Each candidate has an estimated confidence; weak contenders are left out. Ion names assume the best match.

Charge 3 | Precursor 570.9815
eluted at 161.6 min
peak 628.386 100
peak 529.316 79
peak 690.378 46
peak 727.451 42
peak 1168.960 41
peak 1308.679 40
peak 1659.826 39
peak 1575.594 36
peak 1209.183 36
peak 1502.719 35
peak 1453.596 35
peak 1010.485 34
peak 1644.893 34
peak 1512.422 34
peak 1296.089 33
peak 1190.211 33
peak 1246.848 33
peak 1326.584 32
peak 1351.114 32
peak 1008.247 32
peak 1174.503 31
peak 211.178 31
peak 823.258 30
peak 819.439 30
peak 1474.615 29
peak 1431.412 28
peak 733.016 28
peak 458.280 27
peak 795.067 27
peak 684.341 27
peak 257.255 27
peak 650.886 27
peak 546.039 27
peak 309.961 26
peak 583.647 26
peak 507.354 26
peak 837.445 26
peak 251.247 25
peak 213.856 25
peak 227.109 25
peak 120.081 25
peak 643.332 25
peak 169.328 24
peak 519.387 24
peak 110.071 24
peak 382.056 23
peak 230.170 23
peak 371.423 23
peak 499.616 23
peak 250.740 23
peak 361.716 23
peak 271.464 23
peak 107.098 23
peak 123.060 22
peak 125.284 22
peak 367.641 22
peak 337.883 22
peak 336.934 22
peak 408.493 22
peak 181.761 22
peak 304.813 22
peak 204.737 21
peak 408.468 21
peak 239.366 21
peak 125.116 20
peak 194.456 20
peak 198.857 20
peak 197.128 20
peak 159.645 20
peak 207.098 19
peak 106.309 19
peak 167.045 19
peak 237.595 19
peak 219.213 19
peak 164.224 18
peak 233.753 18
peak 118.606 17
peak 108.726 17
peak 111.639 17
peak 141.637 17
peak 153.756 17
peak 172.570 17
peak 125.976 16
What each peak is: 690.378 y6, 837.445 y7 +F, 458.280 b2 +[TMT6plex]-DL, 529.316 b3 +A, 628.386 b4 +V, 727.451 b5 +V, 819.439 y7-H2O, 120.081 imm. F, 230.170 intact tag
Suggested sequence: [TMT6plex]-DLAVVM[Oxidation]FETATLR
Probability correct: 0.99
Formula: C73[13C]4H128N17[15N]O23S
Calculated mass: 1709.9225 Da
Error: +0.1 ppm
Share of listed intensity explained: 18%
Backbone bonds with an ion: 6 of 12
Observed mass: 1709.923 Da

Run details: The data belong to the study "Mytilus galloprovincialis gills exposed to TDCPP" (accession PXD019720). Sample: Mytilus galloprovincialis. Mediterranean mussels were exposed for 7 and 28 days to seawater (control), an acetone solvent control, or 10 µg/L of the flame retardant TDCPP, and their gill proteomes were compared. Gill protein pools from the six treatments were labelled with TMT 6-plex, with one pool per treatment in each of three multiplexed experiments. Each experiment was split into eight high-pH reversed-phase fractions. Sample details: run type: fraction series; material: gills; mixed conditions: control, solvent control (acetone) and TDCPP 10 µg/L at 7 and 28 days; extract: high pH reversed-phase peptide fraction; fraction: fraction 6. Peptides were generated by digestion with trypsin. Instrument | LTQ Orbitrap Elite.